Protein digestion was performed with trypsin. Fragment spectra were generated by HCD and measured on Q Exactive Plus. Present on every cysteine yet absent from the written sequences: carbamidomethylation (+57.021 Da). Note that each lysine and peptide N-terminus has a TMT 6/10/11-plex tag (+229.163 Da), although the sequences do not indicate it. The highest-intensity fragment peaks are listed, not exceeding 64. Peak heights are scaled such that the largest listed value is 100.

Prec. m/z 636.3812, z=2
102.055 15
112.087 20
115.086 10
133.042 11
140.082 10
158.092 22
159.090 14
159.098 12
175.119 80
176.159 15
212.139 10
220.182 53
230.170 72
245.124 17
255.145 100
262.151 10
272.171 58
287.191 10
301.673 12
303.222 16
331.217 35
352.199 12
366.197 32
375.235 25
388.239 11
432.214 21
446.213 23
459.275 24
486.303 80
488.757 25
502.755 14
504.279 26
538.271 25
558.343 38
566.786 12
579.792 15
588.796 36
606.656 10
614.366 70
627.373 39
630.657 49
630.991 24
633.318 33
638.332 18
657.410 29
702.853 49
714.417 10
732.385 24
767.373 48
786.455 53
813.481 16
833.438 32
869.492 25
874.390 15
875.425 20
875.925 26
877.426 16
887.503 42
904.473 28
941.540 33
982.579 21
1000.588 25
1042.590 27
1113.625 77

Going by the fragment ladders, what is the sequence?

The precursor's neutral mass is 1270.748 Da, given m/z 636.3812 and charge 2+.

y ladder (C-terminus first), start = water + proton (19.018):
y1 175.119: +156.101 = R
y2 272.171: +97.052 = P
y4 486.303: +214.132 = maybe L/I + T; order not shown
y6 714.417: +228.114 = maybe D + L/I, or E + V; order not shown
y7 813.481: +99.064 = V
y ion 941.540: +128.059 = maybe Q, or A + G; order not shown
Last y ion to MH+: 330.22 = T with the terminal +229.16

b series (read from the N-terminus; start 1.007, a proton):
b1 331.217: +330.210 = T with the terminal +229.16
b2 388.239: +57.022 = G
b3 459.275: +71.036 = A
b4 558.343: +99.068 = V
b5 657.410: +99.067 = V
b6 786.455: +129.045 = E
b7 887.503: +101.048 = T
b8 1000.588: +113.085 = L/I
Mass difference, last b ion to MH+ minus H2O: 253.16 = maybe P + R; order not shown

TGAVVETIPR matches; calculated mass 1270.745 Da. Note that the steps do not separate L from I.

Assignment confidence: firm, 99%
Annotation: imm(E) at 102.06, imm(R-NH3) at 112.09, y(1)-NH3 at 158.09, y(1) at 175.12, cleaved tag at 230.17, y(2)-NH3 at 255.15, y(2) at 272.17, a(1) at 303.22, b(1) at 331.22, b(2) at 388.24, b(3) at 459.28, y(4) at 486.30, b(4) at 558.34, precursor-H2O^2 at 627.37, b(5) at 657.41, y(6) at 714.42, b(6) at 786.46, y(7) at 813.48, b(7)-H2O at 869.49, b(7) at 887.50, y(9) at 941.54, b(8)-H2O at 982.58, b(8) at 1000.59
Likely co-fragmented peptide: SREECLATVEELSR (3+, m/z 636.66): y(2) at 262.15, y(3) at 375.24, y(4) at 504.28, y(5) at 633.32, y(6) at 732.39, y(7) at 833.44, y(8) at 904.47